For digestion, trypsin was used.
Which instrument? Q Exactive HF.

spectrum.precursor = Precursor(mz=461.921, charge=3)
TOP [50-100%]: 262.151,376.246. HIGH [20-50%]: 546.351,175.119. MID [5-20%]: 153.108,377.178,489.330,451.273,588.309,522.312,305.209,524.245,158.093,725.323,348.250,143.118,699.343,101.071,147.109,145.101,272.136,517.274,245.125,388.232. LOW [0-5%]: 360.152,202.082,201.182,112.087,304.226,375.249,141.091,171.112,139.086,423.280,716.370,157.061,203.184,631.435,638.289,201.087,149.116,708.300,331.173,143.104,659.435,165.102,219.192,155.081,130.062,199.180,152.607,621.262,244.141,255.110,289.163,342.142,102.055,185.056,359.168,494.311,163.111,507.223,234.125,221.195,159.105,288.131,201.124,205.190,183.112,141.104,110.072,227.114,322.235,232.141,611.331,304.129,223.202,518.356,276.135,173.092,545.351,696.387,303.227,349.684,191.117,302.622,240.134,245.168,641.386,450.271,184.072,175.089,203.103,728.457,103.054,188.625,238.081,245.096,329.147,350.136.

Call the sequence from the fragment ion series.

The neutral mass is 1382.741 Da for the 3+ precursor at m/z 461.921.

y series (read from the C-terminus; start 19.018, water plus a proton):
y1 175.119: +156.101 = R
y2 262.151: +87.032 = S
y3 377.178: +115.027 = maybe D
y4 524.245: +147.067 = F
y5 638.289: +114.044 = N
y6 725.323: +87.034 = S
Subtract the last y ion from the whole peptide (MH+): 658.43 = a gap of unknown composition

Start at 1.007 (a proton) and follow the b series from the N-terminus:
b1 376.246: +375.239 = A with the terminal +304.21
b2 489.330: +113.084 = L/I
b3 546.351: +57.021 = G
b4 659.435: +113.084 = L/I

That gives [iTRAQ8plex]-ALGLSNF<gap 115.027>SR; these steps do not settle the rest. Any L could be I.

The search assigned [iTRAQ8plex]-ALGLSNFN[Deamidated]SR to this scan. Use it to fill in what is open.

Gap 115.027 -> N[Deamidated] (115.027)
Total: 1382.746 Da calculated, 1382.741 Da from the precursor.

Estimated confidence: very strong, 99%
What each peak is: 112.087 imm R-NH3, 143.118 int(LG-CO), 158.093 y1-NH3, 171.112 int(LG), 175.119 y1, 183.112 int(LS-H2O), 184.072 int(SN-H2O), 201.124 int(LS), 202.082 int(SN), 244.141 y2-H2O, 245.125 y2-NH3, 262.151 y2, 348.250 a1, 350.136 int(FN[Deamidated]S), 359.168 y3-H2O, 360.152 y3-NH3, 376.246 b1, 377.178 y3, 489.330 b2, 507.223 y4-NH3, 518.356 a3, 524.245 y4, 546.351 b3, 621.262 y5-NH3, 638.289 y5, 659.435 b4, 708.300 y6-NH3, 725.323 y6, 728.457 b5-H2O